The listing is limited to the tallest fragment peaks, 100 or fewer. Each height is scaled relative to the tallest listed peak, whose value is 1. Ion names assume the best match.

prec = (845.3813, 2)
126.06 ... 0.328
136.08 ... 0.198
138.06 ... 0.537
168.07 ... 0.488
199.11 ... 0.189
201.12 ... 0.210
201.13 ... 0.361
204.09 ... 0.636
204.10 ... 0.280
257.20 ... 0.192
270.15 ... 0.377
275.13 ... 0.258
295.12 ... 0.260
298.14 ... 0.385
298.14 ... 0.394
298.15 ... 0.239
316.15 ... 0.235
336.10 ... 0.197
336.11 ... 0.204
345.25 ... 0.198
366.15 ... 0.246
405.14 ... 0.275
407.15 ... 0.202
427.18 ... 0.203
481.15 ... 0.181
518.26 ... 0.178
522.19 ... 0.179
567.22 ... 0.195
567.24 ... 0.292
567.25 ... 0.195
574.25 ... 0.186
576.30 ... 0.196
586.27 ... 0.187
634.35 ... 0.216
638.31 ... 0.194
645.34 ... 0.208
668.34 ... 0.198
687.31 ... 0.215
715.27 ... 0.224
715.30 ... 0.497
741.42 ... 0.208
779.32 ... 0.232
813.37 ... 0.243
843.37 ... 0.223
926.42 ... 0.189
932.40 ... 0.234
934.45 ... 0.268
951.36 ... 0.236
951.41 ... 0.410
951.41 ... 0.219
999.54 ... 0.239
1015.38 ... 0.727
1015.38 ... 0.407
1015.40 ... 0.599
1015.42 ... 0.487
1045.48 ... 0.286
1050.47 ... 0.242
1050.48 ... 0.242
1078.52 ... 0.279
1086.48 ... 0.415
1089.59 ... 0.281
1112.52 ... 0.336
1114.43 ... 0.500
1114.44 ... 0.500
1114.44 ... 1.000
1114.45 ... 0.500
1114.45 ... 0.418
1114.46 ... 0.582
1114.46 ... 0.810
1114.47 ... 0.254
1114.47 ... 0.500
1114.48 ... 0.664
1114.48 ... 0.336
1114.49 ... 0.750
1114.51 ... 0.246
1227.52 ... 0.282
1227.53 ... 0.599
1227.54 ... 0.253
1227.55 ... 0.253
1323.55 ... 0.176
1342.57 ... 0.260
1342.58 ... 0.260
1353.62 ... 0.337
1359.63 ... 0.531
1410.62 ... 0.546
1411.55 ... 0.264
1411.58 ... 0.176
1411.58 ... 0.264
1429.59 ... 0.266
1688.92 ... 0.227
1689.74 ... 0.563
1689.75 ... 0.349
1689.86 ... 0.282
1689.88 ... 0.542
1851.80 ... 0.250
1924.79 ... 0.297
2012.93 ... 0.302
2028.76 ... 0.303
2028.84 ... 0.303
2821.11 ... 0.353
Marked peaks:
* 576.30 = y5
* 336.10 = b3
* 715.30 = b6
* 1015.40 = b9
* 1114.46 = b10
* 1227.55 = b11
* 1342.58 = b12
* 1429.59 = b13
* 1086.48 = y10-H2O
* 951.41 = b9-CH4SO
* 1050.47 = b10-CH4SO
* 1411.58 = b13-H2O
* 1689.75 = precursor
Peptide matches:
1. GMM[+15.9949]IHEQGDVIDSIE	70%
2. GM[+15.9949]MIHEQGDVIDSIE	15%
Organism: Homo sapiens
Measured neutral mass: 1688.748 Da

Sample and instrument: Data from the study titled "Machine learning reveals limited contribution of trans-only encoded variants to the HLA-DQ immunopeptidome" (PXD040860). The biological source of the sample is Homo sapiens. Sample conditions: run type: fraction series; strain: IHW09084; material: HLA-homozygous B lymphoblastoid cells; medium: RPMI with 15% fetal bovine serum and sodium pyruvate; extract: HLA-DQ-bound peptides (SPVL3 antibody affinity eluate); fraction: RP-HPLC fraction 21. The spectra come from peptides that were not subjected to protease digestion. The measurements were made on TripleTOF 5600.